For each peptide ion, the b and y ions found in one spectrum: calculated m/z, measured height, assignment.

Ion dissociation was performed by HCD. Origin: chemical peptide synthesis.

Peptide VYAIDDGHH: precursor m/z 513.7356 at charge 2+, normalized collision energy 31
156.08=21 (y1);
263.14=57 (b2);
293.14=4 (y2);
334.18=28 (b3);
347.15=5 (y6++);
350.16=11 (y3);
382.67=4 (y7++);
464.20=10 (y8++);
465.18=15 (y4);
580.21=39 (y5);
693.30=36 (y6);
764.33=100 (y7);
871.39=1 (b8);
927.40=19 (y8)

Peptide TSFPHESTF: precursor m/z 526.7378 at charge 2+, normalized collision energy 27
166.09=65 (y1);
189.09=62 (b2);
267.13=15 (y2);
336.16=3 (b3);
393.67=2 (b7++);
432.70=19 (y7++);
433.21=8 (b4);
444.20=2 (b8++);
476.21=4 (y8++);
483.21=2 (y4);
570.27=6 (b5);
620.27=35 (y5);
699.31=26 (b6);
717.32=100 (y6);
786.34=14 (b7);
864.39=91 (y7);
887.39=23 (b8);
951.42=25 (y8)

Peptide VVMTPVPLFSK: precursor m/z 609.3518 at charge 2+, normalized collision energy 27
199.14=63 (b2);
234.14=3 (y2);
330.18=16 (b3);
381.21=3 (y3);
394.24=28 (y7++);
431.23=17 (b4);
444.76=7 (y8++);
510.28=4 (y9++);
591.35=35 (y5);
690.42=3 (y6);
787.47=100 (y7);
888.52=36 (y8);
1019.56=70 (y9);
1118.63=3 (y10)

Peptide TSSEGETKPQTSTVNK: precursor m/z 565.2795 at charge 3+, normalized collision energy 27
147.11=2 (y1);
189.09=30 (b2);
261.16=4 (y2);
276.12=2 (b3);
405.16=3 (b4);
437.74=5 (y8++);
501.78=3 (y9++);
548.30=2 (y5);
552.31=13 (y10++);
616.83=7 (y11++);
645.34=73 (y12++);
649.35=2 (y6);
709.86=27 (y13++);
753.38=100 (y14++);
796.89=16 (y15++);
874.46=12 (y8)

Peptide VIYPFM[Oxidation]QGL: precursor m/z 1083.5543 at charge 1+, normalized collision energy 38
132.10=22 (y1);
189.12=11 (y2);
213.16=100 (b2);
317.18=55 (y3);
376.22=15 (b3);
464.22=47 (y4);
473.28=16 (b4);
611.29=10 (y5);
620.34=4 (b5);
708.34=33 (y6);
871.40=5 (y7)

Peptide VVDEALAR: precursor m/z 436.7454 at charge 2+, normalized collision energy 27
175.12=5 (y1);
199.14=19 (b2);
246.16=3 (y2);
314.17=3 (b3);
359.24=4 (y3);
387.21=1 (y7++);
430.28=12 (y4);
559.32=14 (y5);
674.35=100 (y6);
773.42=16 (y7)

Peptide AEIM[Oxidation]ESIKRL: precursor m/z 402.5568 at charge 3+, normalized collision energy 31
132.10=2 (y1);
201.09=30 (b2);
288.20=18 (y2);
308.71=10 (y5++);
373.23=11 (y6++);
416.30=32 (y3);
446.75=56 (y7++);
503.29=22 (y8++);
529.38=22 (y4);
567.81=6 (y9++);
616.41=62 (y5);
745.46=100 (y6);
892.49=27 (y7)

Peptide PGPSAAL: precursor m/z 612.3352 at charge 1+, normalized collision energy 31
155.08=38 (b2);
339.17=43 (b4);
410.20=88 (b5);
458.26=81 (y5);
481.24=100 (b6);
515.28=54 (y6)

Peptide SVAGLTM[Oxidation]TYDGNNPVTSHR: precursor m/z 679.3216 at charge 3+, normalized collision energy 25
175.12=1 (y1);
187.11=19 (b2);
258.14=6 (b3);
315.17=3 (b4);
348.69=4 (y6++);
399.21=3 (y3);
405.71=1 (y7++);
428.25=2 (b5);
491.25=2 (y9++);
500.26=6 (y4);
548.76=1 (y10++);
599.33=1 (y5);
630.29=3 (y11++);
680.82=8 (y12++);
696.38=10 (y6);
754.33=11 (y13++);
804.86=31 (y14++);
861.40=7 (y15++);
889.91=36 (y16++);
925.43=100 (y17++);
981.49=4 (y9)

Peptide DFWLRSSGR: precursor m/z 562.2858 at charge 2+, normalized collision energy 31
175.12=5 (y1);
232.14=1 (y2);
263.10=3 (b2);
319.17=2 (y3);
338.20=1 (y6++);
406.20=9 (y4);
431.24=4 (y7++);
449.18=5 (b3);
504.77=100 (y8++);
718.37=2 (b5);
949.45=4 (b8)

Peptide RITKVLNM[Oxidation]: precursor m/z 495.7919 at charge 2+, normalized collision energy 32
166.05=100 (y1);
270.19=4 (b2);
280.10=61 (y2);
299.71=5 (b5++);
356.25=17 (b6++);
371.24=13 (b3);
393.18=12 (y3);
413.27=15 (b7++);
499.34=34 (b4);
598.40=54 (b5);
711.49=82 (b6);
825.53=41 (b7)

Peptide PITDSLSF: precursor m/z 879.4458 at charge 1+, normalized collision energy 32
166.09=3 (y1);
211.14=81 (b2);
253.12=18 (y2);
312.19=64 (b3);
366.20=3 (y3);
427.22=100 (b4);
453.23=2 (y4);
514.25=92 (b5);
627.33=19 (b6);
669.31=5 (y6);
714.37=16 (b7)

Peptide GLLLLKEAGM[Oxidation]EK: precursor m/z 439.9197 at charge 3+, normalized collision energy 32
147.11=17 (y1);
171.11=54 (b2);
212.10=2 (y3++);
276.16=7 (y2);
284.20=21 (b3);
397.28=4 (b4);
404.70=64 (y7++);
423.19=5 (y3);
461.24=54 (y8++);
480.21=28 (y4);
517.78=48 (y9++);
551.25=47 (y5);
574.32=52 (y10++);
680.29=100 (y6);
808.39=57 (y7);
921.47=37 (y8);
1034.56=3 (y9)

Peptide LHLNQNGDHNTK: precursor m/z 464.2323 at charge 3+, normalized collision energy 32
147.11=11 (y1);
239.64=3 (b4++);
248.16=11 (y2);
250.13=11 (y4++);
251.15=100 (b2);
303.67=3 (b5++);
336.16=9 (y6++);
362.20=14 (y3);
364.23=19 (b3);
393.18=6 (y7++);
457.21=2 (y8++);
478.28=10 (b4);
499.26=22 (y4);
514.23=12 (y9++);
515.25=2 (b9++);
570.77=10 (y10++);
606.34=11 (b5);
614.29=9 (y5);
639.30=4 (y11++);
671.31=27 (y6);
785.35=16 (y7);
892.43=3 (b8);
913.41=5 (y8);
1027.46=5 (y9);
1029.49=2 (b9)